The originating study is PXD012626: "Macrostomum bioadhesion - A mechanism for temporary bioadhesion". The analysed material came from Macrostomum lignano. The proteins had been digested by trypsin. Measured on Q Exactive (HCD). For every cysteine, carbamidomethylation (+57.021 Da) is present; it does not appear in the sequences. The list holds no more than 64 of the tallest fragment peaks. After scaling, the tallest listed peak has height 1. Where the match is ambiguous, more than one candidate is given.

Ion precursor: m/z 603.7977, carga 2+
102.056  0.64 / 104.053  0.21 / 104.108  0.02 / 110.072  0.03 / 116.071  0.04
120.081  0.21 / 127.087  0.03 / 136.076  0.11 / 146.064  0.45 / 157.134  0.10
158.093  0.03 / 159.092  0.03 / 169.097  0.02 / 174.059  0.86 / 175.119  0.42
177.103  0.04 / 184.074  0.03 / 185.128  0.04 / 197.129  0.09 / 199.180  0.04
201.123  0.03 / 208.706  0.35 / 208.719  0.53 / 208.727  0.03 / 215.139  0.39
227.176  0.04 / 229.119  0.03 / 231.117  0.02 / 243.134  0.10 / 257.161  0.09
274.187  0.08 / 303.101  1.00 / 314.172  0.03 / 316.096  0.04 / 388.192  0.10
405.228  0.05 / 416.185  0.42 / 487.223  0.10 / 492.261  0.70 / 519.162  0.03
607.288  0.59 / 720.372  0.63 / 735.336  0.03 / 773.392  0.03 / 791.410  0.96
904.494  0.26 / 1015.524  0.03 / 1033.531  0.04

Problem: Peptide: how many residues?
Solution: 10 residues.

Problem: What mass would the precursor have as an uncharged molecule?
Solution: That works out to 1205.581 Da: (m/z − 1.00728) × 2.

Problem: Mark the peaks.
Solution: {"303.101": "b2", "791.410": "y7", "174.059": "b1", "492.261": "y4", "102.056": "imm. E", "720.372": "y6", "607.288": "y5", "146.064": "a1", "416.185": "b3", "175.119": "y1", "215.139": "internal-EI-28", "904.494": "y8", "104.053": "imm. M", "388.192": "a3", "157.134": "internal-IA-28", "487.223": "b4", "243.134": "internal-EI", "257.161": "y2-17", "274.187": "y2", "405.228": "y3", "185.128": "internal-IA", "1033.531": "y9", "158.093": "y1-17", "773.392": "y7-18", "201.123": "internal-LD-28", "1015.524": "y9-18", "229.119": "internal-LD", "314.172": "internal-EIA", "231.117": "internal-MV"}

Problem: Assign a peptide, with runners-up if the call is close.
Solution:
1. (ac)-MEIALDSMVR, probability 99%

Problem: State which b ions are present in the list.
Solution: b1, b2, b3 and b4.

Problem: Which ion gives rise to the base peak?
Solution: The ion observed at m/z 303.101 is b2. It represents the first 2 residues (ME), charge 1+.

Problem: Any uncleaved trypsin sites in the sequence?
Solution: No.